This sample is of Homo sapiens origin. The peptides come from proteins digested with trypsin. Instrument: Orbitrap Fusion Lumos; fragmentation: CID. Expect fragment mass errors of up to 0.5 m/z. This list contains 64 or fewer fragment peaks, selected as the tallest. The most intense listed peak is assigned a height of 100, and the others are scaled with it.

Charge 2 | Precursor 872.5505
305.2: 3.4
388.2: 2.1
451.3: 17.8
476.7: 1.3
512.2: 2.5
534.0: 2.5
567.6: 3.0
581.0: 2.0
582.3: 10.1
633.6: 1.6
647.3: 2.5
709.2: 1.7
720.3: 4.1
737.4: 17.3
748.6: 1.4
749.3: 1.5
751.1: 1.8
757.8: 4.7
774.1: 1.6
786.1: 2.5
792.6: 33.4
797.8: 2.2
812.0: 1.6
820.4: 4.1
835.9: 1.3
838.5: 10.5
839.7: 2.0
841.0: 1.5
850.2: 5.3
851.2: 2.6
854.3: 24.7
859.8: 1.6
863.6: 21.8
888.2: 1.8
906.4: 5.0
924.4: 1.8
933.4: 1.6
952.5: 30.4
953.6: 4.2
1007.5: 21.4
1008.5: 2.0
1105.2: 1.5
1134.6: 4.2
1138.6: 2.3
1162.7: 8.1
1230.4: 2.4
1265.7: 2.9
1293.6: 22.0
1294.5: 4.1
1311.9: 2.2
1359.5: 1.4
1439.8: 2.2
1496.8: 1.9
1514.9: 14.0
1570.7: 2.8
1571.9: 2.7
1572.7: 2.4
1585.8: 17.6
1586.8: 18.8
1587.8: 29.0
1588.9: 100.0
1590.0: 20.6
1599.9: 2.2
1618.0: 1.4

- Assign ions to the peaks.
  451.3: y1 +K(tmtpro); 582.3: y2 +M; 792.6: y4 +PL; 906.4: y5 +N; 1007.5: y6 +T; 737.4: b1 +(tmtpro)-K(tmtpro); 838.5: b2 +T; 952.5: b3 +N; 1162.7: b5 +PL; 1293.6: b6 +M; 647.3: b6^2+; 820.4: b2-H2O; 1134.6: a5; 1265.7: a6; 863.6: parent-H2O^2+; 953.6: b3 isotope; 1008.5: y6 isotope; 1294.5: b6 isotope

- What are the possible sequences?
  (tmtpro)-K(tmtpro)TNPLMK(tmtpro)
Confidence: strong

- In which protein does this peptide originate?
  Cytochrome b (MT-CYB, P00156), residues 6 to 12.

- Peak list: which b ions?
  b1, b2, b3, b5 and b6.